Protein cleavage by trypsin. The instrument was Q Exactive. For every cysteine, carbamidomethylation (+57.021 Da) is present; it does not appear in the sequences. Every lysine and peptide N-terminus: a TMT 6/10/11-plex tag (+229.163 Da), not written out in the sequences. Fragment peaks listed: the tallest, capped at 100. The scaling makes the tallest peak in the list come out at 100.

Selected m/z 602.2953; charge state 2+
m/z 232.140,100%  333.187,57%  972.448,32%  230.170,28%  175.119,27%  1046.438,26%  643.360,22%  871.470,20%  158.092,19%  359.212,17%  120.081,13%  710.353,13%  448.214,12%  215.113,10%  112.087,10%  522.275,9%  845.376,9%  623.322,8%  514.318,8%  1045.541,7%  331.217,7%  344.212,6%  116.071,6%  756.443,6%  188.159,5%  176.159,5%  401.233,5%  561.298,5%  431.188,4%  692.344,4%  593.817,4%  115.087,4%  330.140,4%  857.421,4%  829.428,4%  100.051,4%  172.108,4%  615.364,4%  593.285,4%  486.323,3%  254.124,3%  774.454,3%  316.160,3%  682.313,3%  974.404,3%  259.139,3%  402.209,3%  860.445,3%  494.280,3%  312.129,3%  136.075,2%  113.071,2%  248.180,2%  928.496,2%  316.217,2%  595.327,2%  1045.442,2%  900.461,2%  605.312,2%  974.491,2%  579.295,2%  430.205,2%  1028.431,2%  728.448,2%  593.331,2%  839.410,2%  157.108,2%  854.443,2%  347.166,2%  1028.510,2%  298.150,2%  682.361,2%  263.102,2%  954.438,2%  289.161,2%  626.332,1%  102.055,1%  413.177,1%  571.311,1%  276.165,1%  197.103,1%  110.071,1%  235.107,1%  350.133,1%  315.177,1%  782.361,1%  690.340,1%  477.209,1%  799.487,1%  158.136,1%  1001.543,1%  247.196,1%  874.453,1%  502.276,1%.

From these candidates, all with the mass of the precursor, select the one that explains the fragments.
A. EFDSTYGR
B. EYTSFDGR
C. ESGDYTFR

Answer: B

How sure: very strong, 99%
Fragment annotation:
102.055 → imm(E)
112.087 → imm(R-NH3)
120.081 → imm(F)
136.075 → imm(Y)
157.108 → y1-H2O+
158.092 → y1-NH3+
175.119 → y1+
215.113 → y2-NH3+
230.170 → intact tag
232.140 → y2+
235.107 → int(SF)
263.102 → int(FD)
330.140 → y3-NH3+
331.217 → a1+
347.166 → y3+
350.133 → int(SFD)
359.212 → b1+
477.209 → y4-NH3+
494.280 → a2+
522.275 → b2+
593.285 → precursor-H2O++
595.327 → a3+
605.312 → b3-H2O+
623.322 → b3+
682.313 → y6+
682.361 → a4+
692.344 → b4-H2O+
710.353 → b4+
829.428 → a5+
839.410 → b5-H2O+
845.376 → y7+
857.421 → b5+
954.438 → b6-H2O+
972.448 → b6+